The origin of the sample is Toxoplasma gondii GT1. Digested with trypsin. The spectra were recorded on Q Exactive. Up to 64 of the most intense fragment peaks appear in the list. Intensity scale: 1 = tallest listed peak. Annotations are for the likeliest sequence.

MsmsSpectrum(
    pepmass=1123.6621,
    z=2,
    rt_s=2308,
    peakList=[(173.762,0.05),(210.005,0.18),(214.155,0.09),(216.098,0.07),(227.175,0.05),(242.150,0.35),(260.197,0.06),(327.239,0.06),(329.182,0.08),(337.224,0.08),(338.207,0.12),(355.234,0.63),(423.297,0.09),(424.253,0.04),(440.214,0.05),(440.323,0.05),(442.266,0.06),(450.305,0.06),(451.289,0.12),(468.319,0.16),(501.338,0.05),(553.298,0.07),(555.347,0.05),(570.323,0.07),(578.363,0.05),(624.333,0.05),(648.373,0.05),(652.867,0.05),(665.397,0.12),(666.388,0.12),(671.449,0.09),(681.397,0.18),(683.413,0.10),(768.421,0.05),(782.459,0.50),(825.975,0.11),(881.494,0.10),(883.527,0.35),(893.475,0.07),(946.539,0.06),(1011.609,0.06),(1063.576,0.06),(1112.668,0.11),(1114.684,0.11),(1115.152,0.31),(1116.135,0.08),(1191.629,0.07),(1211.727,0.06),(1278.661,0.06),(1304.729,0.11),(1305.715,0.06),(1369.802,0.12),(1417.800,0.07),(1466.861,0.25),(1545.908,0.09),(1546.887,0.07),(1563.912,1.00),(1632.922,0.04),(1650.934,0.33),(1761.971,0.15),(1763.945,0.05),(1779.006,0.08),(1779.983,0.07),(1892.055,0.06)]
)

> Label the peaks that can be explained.
260.197 y2 +IK | 501.338 y4 +QI | 671.449 y6 +AV | 883.527 y8 +PD | 1011.609 y9 +K | 1112.668 y10 +T | 1211.727 y11 +V | 1369.802 y13 +GT | 1466.861 y14 +P | 1563.912 y15 +P | 782.459 y15++ | 1650.934 y16 +S | 825.975 y16++ | 1779.006 y17 +Q | 946.539 y18++ +I | 242.150 b2 +QL | 355.234 b3 +L | 468.319 b4 +I | 683.413 b6 +QS | 648.373 y12-NH3++ | 1545.908 y15-H2O | 1546.887 y15-NH3 | 1632.922 y16-H2O | 1761.971 y17-NH3 | 881.494 y17-NH3++ | 337.224 b3-H2O | 338.207 b3-NH3 | 450.305 b4-H2O | 451.289 b4-NH3 | 578.363 b5-H2O | 665.397 b6-H2O | 666.388 b6-NH3 | 214.155 a2 | 327.239 a3 | 440.323 a4 | 1115.152 precursor-NH3++ | 216.098 int QS | 227.175 int LL | 329.182 int IQS | 442.266 int LIQS | 553.298 int PPGTVT | 624.333 int PDAVQI

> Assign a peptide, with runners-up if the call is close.
QLLIQSPPGTVTKPDAVQIIK - firm

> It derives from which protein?
Putative DnaJ family chaperone (TGGT1_311240, S7UT35), residues 305 to 325.

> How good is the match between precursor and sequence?
The mass error is +2.3 ppm, as the calculated m/z is 1123.6596.

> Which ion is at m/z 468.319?
m/z 468.319 is due to b4, that is, the first 4 residues (QLLI), charge 1+.

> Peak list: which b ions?
b2, b3, b4 and b6.